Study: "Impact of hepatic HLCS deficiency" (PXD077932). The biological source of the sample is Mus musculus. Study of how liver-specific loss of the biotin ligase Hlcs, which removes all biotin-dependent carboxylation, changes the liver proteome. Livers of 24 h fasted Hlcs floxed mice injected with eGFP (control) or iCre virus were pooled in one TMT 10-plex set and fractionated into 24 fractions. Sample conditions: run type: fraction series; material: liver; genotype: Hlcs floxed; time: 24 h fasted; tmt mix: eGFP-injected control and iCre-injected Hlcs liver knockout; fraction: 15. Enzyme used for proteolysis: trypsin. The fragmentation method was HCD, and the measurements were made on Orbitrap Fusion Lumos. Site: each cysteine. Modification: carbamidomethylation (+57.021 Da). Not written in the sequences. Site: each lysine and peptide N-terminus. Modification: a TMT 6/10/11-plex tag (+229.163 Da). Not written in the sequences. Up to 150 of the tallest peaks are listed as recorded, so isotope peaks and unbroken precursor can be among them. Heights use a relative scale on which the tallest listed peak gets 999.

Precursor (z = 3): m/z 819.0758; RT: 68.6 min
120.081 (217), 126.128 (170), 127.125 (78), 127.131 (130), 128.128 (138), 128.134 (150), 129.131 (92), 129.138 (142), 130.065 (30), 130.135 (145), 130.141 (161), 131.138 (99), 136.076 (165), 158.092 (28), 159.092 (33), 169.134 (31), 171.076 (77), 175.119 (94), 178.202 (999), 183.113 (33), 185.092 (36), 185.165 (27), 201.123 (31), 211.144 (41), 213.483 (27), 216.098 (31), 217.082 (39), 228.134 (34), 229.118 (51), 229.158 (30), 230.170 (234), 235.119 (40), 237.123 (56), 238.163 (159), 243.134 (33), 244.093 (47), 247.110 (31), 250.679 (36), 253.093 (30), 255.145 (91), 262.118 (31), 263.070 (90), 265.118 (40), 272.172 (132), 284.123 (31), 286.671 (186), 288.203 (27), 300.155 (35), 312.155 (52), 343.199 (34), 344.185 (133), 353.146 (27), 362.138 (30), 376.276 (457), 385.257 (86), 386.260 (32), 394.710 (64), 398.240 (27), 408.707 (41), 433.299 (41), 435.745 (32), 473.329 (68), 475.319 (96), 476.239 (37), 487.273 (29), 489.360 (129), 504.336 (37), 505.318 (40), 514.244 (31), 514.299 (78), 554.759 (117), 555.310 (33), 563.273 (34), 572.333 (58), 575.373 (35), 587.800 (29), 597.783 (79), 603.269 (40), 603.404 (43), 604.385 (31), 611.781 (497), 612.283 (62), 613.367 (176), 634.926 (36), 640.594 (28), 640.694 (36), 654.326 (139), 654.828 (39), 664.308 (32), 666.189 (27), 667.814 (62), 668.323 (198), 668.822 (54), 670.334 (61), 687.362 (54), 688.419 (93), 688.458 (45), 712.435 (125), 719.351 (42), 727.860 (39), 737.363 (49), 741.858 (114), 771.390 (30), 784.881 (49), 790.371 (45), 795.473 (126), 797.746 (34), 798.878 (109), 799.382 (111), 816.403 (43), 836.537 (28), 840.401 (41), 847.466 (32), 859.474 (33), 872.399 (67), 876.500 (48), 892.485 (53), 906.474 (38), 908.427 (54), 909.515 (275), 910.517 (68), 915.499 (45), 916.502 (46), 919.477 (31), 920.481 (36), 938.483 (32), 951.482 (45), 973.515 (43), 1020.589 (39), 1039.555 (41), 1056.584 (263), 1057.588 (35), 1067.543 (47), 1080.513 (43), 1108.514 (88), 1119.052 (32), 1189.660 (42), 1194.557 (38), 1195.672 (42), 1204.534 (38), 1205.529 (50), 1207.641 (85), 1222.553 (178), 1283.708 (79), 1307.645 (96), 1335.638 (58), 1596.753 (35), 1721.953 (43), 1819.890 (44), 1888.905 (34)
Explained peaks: 175.119 (y1+); 272.172 (y2+); 385.257 (y3+); 514.299 (y4+); 613.367 (y5+); 712.435 (y6+); 859.474 (y7+); 973.515 (y8+); 229.158 (b2++); 572.333 (b3+); 286.671 (b3++); 687.362 (b4+); 344.185 (b4++); 816.403 (b5+); 408.707 (b5++); 1108.514 (b7+); 554.759 (b7++); 1222.553 (b8+); 611.781 (b8++); 1335.638 (b9+); 668.323 (b9++); 741.858 (b10++); 1596.753 (b11+); 798.878 (b11++); 872.399 (b12++); 158.092 (y1-NH3+); 255.145 (y2-NH3+); 795.473 (y7-CH4SO+); 909.515 (y8-CH4SO+); 1056.584 (y9-CH4SO+); 1283.708 (y11-CH4SO+); 1819.890 (y15-CH4SO+); 555.310 (b3-NH3+); 670.334 (b4-NH3+); 1204.534 (b8-H2O+); 1205.529 (b8-NH3+); 603.269 (b8-NH3++); 790.371 (b11-NH3++); 1080.513 (a7+); 1194.557 (a8+); 1307.645 (a9+); 797.746 (precursor-CH4SO+++); 120.081 (imm F); 136.076 (imm Y); 230.170 (cleaved tag); 126.128 (reporter); 127.125 (reporter); 127.131 (reporter); 128.128 (reporter); 128.134 (reporter); 129.131 (reporter); 129.138 (reporter); 130.135 (reporter); 130.141 (reporter); 131.138 (reporter); 386.260 (y3+ iso1); 612.283 (b8++ iso1); 668.822 (b9++ iso1); 799.382 (b11++ iso1); 910.517 (y8-CH4SO+ iso1); 1057.588 (y9-CH4SO+ iso1)
Candidates, best first:
1) ARN[+0.9840]DEYENLFNM[+15.9949]VVEIPR 98%
Theoretical neutral mass: 2454.2052 Da
Matched intensity: 55%
Cleavages seen: 15 of 17
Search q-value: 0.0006
Residues whose order the peaks leave open: A1-R2, Y6-E7